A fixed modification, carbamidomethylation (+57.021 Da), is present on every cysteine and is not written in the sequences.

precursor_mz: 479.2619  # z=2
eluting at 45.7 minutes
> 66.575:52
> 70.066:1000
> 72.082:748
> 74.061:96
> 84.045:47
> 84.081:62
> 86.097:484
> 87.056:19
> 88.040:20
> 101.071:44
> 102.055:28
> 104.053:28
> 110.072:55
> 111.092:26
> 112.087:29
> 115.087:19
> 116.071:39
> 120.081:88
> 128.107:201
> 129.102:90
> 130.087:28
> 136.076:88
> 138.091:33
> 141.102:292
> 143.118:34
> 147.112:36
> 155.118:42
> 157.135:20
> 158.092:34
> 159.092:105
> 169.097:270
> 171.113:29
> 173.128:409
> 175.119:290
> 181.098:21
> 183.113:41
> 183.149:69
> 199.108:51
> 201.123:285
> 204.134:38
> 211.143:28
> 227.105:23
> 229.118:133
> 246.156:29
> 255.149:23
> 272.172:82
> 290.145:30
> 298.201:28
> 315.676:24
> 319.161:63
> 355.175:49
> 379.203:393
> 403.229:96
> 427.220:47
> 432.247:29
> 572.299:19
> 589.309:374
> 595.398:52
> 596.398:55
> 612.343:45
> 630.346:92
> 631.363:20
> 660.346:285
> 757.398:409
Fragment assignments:
- y1 +R, 175.119
- y2 +D, 290.145
- y3 +L, 403.229
- y4 +W, 589.309
- y5 +A, 660.346
- y6 +P, 757.398
- y6²⁺, 379.203
- b2 +VT, 201.123
- y1-NH3, 158.092
- b2-H2O, 183.113
- a2, 173.128
- internal PA-CO, 141.102
- internal PA, 169.097
- internal TP-CO, 171.113
- internal TP-H2O, 181.098
- internal TP, 199.108
- internal LD, 229.118
- internal PAW, 355.175
- P immonium, 70.066
- V immonium, 72.082
- T immonium, 74.061
- L/I immonium, 86.097
- D immonium, 88.040
- R-NH3 immonium, 112.087
- W immonium, 159.092
Possible sequences: {"VTPAWLDR": "99%"}
Mass error: +1.3 ppm
Intensity explained: 76%
Backbone bonds with an ion: 6 of 7
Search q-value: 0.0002
Taxon: Myxococcus xanthus
Observed mass: 956.509 Da
Order not fixed by the main ion series: V1-T2

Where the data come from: Sample species: Myxococcus xanthus DK 1622. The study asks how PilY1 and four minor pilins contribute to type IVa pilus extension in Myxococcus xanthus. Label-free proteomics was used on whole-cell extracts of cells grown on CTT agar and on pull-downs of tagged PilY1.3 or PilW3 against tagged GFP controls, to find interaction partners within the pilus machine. Cells lysed in 2% SLS at 95 °C, reduced (TCEP), alkylated (iodoacetamide), acetone precipitated, trypsin digested, C18 desalted; nanoLC C18 120 min gradient on Q Exactive Plus, data-dependent MS/MS, label-free quantification (iBAQ). Sample conditions: strain: DK1622 derivative. Peptides were generated by digestion with trypsin.